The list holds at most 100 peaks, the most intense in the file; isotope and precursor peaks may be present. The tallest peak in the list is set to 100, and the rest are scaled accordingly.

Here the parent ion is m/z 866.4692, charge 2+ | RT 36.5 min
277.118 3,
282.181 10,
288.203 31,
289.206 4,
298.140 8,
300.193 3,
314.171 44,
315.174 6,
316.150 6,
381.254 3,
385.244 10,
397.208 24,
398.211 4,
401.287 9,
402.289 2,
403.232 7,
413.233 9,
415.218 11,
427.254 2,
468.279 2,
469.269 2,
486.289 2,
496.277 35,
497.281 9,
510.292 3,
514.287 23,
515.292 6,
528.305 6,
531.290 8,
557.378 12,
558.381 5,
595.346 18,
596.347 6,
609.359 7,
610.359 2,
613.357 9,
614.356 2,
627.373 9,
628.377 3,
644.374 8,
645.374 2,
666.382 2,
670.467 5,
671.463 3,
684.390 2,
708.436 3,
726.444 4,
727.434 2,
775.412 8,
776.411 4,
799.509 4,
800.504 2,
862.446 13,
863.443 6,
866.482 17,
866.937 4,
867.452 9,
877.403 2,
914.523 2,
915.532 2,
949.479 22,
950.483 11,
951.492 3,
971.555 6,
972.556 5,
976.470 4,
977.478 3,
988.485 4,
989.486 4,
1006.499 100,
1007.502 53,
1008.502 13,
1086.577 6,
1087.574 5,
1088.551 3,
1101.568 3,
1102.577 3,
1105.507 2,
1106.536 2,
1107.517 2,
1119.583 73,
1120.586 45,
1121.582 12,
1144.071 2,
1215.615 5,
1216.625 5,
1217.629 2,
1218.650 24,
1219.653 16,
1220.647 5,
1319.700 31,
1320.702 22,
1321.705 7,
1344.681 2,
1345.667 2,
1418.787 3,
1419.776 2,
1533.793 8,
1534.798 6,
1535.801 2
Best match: VVDVTVLGSSMLQDIR (firm, 99%)
Formula: C74H130N20O25S; Bonds covered: 13 of 15; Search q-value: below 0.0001; Protein: Toluene tolerance protein (MXAN_6518, Q1CY82)
Peak assignments: internal-VTV-H2O 282.181, y2 288.203, y2 M+1 289.206, internal-DVT-H2O 298.140, internal-VTV 300.193, b3 314.171, b3 M+1 315.174, internal-DVT 316.150, y3 403.232, internal-VDVT 415.218, a5 486.289, b5-H2O 496.277, b5-H2O M+1 497.281, b5 514.287, b5 M+1 515.292, y4 531.290, b6-H2O 595.346, b6-H2O M+1 596.347, b6 613.357, b6 M+1 614.356, y5 644.374, y5 M+1 645.374, b7-H2O 708.436, b7 726.444, y6 775.412, y6 M+1 776.411, y7 862.446, y7 M+1 863.443, y8 949.479, y8 M+1 950.483, y8 M+2 951.492, y9-H2O 988.485, y9-H2O M+1 989.486, y9 1006.499, y9 M+1 1007.502, y9 M+2 1008.502, y10-H2O 1101.568, y10-H2O M+1 1102.577, y10 1119.583, y10 M+1 1120.586, y10 M+2 1121.582, y11 1218.650, y11 M+1 1219.653, y11 M+2 1220.647, y12 1319.700, y12 M+1 1320.702, y12 M+2 1321.705, y14 1533.793, y14 M+1 1534.798, y14 M+2 1535.801

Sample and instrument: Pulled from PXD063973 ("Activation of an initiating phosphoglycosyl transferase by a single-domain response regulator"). Derived from Myxococcus xanthus DK 1622. Experimental condition: strain: DK1622 background; material: cells. The sample was digested using trypsin. The spectra come from Orbitrap Exploris 480, and fragmentation was by HCD.